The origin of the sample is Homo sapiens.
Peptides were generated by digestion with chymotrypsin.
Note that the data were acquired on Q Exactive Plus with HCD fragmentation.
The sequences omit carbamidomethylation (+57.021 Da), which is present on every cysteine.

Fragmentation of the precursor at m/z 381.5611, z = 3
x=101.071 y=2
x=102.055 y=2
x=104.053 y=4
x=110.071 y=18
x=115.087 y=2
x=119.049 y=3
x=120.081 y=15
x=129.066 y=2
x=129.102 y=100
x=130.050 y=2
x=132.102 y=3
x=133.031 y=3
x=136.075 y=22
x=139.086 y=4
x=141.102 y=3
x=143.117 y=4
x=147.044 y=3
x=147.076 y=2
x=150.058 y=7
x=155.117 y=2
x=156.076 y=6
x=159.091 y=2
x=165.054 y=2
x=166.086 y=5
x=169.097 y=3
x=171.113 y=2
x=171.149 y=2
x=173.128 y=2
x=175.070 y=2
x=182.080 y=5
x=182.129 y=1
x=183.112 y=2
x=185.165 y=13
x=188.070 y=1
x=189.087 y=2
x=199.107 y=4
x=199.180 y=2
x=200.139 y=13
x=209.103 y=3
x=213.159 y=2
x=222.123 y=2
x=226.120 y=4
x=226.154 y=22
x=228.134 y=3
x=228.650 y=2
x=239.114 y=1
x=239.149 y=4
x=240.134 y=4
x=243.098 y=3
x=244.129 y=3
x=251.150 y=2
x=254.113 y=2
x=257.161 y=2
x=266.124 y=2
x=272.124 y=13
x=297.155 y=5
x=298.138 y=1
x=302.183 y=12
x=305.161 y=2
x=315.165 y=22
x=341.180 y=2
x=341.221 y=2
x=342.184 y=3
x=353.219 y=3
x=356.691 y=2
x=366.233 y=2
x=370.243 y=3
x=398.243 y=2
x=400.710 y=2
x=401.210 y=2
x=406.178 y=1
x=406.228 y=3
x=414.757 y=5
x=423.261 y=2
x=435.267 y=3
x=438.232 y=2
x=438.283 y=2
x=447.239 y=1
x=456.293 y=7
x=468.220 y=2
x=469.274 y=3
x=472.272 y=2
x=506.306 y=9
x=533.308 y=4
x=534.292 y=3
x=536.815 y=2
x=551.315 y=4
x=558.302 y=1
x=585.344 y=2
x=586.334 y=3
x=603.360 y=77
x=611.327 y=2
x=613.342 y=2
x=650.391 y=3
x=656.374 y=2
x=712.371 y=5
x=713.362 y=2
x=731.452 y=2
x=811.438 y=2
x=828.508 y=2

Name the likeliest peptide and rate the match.
AKDPKPAIRF, 0.98

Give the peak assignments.
ion	m/z
y1	166.086
y3	435.267
y4	506.306
y5	603.360
y5^2+	302.183
y6	731.452
y6^2+	366.233
y7	828.508
y7^2+	414.757
y8^2+	472.272
b2	200.139
b3	315.165
y2-17	305.161
y5-17	586.334
b2-18	182.129
b2-17	183.112
b3-18	297.155
b3-17	298.138
int(KDP)	341.180
int(DPKP)	438.232
int(PAIR)	438.283
int(KDPK)	469.274
Imm-F	120.081

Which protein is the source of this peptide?
Nondiscriminating glutamyl-tRNA synthetase EARS2, mitochondrial (EARS2, Q5JPH6), residues 180 to 189.

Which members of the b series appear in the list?
b2 and b3.